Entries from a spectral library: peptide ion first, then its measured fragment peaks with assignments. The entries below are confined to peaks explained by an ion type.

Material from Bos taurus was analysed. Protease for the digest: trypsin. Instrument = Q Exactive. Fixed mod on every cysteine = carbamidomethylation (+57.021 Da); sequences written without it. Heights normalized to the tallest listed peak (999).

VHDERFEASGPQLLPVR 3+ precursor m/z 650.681
101.072=72 immonium Q
110.072=288 immonium H
120.082=60 immonium F
175.120=238 y1
209.141=209 a2
226.120=157 internal-PQ
237.136=675 b2
253.094=54 internal-HD
283.141=59 internal-GPQ
352.163=93 b3
354.215=103 y3-NH3
371.242=627 y3
403.252=83 y7-NH3^2
411.765=319 y7^2
457.213=132 b7^2
484.326=533 y4
492.733=117 b8^2
536.248=79 b9^2
555.754=79 b10-H2O^2
564.759=139 b10^2
597.411=488 y5
617.657=522 y16^3
645.009=72 p-NH3^3
677.316=187 b12^2
708.443=71 y6-NH3
725.469=199 y6
733.856=89 b13^2
799.939=253 y14^2
822.522=201 y7
848.941=84 y15-NH3^2
857.452=999 y15^2
879.544=190 y8
913.420=90 b7
925.982=108 y16^2
966.576=113 y9
984.458=125 b8
1037.615=90 y10
1053.477=56 b9-H2O
1071.489=138 b9
1128.511=317 b10
ID confidence: firm

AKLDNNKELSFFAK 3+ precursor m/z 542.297
120.082=276 immonium F
129.103=999 y1-H2O
130.087=127 y1-NH3
147.113=187 y1
183.114=44 y3^2
200.140=117 b2
201.124=43 y2-NH3
218.151=117 y2
313.225=40 b3
343.163=44 internal-LDN
365.220=78 y3
428.252=40 b4
512.289=38 y4
524.285=64 b5-H2O
525.269=44 b5-NH3
599.320=135 y5
656.832=38 y11^2
712.405=100 y6
713.374=102 y12^2
841.449=106 y7
ID confidence: firm